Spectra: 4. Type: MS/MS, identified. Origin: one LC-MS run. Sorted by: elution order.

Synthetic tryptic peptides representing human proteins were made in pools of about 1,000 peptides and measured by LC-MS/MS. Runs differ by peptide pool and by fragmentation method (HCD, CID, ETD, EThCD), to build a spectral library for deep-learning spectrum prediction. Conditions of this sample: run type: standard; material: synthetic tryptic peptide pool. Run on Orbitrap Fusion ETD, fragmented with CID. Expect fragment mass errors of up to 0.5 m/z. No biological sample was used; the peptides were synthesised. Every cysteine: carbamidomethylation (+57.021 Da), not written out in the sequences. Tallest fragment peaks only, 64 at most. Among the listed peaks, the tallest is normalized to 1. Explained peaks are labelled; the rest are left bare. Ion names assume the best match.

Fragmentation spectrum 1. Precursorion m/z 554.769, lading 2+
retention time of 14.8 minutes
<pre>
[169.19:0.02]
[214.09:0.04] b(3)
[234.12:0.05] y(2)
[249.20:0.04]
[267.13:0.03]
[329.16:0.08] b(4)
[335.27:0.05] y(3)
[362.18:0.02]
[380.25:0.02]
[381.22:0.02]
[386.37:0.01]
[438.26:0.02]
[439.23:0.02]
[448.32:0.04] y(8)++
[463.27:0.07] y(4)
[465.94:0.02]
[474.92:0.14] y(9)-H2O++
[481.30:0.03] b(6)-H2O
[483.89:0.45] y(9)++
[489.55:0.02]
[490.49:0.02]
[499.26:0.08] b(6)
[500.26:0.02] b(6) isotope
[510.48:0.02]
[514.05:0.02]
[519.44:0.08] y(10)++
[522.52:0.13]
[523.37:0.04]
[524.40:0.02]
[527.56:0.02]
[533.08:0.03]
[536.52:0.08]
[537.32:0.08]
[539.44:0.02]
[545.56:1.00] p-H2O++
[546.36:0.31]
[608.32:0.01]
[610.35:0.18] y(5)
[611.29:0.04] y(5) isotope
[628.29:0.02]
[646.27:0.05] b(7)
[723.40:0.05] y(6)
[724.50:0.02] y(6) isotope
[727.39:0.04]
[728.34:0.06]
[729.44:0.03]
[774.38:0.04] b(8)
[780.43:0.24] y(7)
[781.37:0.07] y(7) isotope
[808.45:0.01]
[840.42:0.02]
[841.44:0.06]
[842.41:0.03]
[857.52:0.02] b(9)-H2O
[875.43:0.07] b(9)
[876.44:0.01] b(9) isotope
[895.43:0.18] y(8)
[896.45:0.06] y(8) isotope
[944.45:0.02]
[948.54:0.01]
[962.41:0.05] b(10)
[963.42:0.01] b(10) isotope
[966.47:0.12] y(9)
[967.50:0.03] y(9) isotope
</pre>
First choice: AAAN[Deamidated]GLM[Oxidation]QTSK
Estimated confidence: 0.99
Intensity explained: 72%
Measured neutral mass: 1107.523 Da

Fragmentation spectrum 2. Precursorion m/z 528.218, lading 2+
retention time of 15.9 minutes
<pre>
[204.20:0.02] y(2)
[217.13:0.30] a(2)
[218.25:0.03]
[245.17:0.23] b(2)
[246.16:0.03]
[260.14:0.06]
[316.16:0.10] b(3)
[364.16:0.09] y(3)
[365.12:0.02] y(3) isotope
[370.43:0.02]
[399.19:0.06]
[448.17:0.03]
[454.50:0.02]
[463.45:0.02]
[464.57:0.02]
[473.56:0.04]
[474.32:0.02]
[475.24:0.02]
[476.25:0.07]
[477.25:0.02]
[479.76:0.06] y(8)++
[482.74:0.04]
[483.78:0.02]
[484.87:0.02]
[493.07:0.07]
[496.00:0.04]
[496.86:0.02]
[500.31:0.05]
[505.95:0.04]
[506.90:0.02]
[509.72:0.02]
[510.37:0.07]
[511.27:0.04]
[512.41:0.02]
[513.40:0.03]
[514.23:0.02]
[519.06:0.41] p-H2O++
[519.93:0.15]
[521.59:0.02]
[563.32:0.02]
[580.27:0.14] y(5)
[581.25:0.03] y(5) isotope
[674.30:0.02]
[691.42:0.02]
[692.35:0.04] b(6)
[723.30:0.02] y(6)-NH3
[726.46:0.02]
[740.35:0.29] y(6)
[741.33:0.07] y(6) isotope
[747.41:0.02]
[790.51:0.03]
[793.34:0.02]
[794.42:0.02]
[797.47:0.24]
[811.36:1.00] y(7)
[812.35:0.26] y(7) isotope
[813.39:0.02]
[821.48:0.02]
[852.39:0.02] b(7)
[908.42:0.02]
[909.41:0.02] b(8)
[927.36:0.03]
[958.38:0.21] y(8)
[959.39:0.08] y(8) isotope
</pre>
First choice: PFACSECGK
Estimated confidence: 0.99
Intensity explained: 68%
Measured neutral mass: 1054.421 Da

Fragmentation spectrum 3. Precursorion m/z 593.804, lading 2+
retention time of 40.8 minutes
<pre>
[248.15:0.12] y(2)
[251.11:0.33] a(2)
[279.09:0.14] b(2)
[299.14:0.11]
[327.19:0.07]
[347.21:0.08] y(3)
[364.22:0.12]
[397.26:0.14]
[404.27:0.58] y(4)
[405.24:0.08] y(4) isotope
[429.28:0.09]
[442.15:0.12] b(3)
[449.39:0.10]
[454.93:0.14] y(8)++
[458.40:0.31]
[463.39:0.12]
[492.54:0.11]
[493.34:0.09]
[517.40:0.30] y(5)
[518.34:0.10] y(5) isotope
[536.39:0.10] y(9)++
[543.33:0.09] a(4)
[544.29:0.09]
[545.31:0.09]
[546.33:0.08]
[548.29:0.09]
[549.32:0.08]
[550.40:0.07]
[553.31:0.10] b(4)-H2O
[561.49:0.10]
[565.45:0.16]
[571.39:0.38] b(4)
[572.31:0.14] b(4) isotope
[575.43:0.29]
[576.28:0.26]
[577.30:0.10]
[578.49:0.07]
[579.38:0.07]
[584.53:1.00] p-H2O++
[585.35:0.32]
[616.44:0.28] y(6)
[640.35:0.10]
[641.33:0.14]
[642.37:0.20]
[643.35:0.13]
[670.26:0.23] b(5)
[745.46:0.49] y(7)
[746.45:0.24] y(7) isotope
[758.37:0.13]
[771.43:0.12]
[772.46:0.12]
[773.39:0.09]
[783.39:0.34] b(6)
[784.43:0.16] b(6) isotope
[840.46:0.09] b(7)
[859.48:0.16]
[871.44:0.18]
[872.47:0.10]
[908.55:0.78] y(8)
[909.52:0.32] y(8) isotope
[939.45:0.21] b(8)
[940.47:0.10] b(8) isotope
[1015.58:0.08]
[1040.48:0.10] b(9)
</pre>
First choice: N[Deamidated]YYEVLGVTK
Estimated confidence: 0.99
Intensity explained: 60%
Measured neutral mass: 1185.593 Da

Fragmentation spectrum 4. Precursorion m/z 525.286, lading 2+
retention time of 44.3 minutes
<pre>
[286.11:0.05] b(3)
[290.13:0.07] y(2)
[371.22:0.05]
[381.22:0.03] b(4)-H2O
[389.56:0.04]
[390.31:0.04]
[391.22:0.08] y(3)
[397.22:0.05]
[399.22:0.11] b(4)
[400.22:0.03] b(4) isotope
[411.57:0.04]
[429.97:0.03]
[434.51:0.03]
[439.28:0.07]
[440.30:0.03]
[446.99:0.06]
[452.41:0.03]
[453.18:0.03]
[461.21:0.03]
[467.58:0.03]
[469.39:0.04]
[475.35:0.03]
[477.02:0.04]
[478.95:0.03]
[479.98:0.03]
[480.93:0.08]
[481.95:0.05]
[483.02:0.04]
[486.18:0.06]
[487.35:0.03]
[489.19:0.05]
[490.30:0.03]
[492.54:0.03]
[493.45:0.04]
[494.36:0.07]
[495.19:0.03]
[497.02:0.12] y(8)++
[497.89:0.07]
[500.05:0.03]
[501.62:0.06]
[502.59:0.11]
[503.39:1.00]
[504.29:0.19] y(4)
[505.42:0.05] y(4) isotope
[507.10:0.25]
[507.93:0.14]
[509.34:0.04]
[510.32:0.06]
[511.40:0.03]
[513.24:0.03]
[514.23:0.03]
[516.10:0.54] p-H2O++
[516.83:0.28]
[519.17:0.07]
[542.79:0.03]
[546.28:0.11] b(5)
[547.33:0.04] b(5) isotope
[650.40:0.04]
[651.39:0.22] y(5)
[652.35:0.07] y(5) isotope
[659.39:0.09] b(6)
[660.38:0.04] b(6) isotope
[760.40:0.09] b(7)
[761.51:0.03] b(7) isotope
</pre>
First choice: GDLLFLTN[Deamidated]R
Estimated confidence: 0.99
Intensity explained: 36%
Measured neutral mass: 1048.557 Da